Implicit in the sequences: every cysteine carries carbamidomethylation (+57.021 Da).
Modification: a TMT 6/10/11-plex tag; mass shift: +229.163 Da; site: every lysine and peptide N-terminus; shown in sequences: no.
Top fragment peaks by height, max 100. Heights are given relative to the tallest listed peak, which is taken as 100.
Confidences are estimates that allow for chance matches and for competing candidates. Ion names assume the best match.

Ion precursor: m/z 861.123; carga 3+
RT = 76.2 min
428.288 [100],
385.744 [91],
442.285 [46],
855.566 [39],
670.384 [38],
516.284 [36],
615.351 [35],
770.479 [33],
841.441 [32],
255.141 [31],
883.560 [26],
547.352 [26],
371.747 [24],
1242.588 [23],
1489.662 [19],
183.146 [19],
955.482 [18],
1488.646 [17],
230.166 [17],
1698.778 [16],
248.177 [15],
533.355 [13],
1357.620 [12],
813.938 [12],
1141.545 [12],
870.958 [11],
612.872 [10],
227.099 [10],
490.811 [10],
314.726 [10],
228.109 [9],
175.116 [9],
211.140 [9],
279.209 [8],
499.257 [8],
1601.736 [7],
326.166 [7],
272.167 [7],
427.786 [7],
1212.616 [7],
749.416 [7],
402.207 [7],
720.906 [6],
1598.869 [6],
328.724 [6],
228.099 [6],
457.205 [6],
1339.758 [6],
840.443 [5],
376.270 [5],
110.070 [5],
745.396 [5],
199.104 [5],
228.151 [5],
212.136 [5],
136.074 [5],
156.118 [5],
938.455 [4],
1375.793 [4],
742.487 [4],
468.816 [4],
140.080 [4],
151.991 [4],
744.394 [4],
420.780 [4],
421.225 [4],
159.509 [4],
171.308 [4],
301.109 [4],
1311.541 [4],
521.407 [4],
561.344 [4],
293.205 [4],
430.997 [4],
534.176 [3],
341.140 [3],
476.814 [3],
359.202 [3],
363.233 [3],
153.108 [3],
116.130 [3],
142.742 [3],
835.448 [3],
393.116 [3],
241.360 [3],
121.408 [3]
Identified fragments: nothing assigned
Best hit: unassigned
Observed mass: 2580.347 Da

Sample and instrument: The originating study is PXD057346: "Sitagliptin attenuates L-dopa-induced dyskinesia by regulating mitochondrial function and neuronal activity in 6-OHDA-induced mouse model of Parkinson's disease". Biological source: Mus musculus. Experimental condition: run type: fraction series; material: striatum; mixed conditions: vehicle + L-dopa and sitagliptin + L-dopa; fraction: fraction 07. The protease here was trypsin. Recorded with HCD fragmentation (instrument: Orbitrap Exploris 240).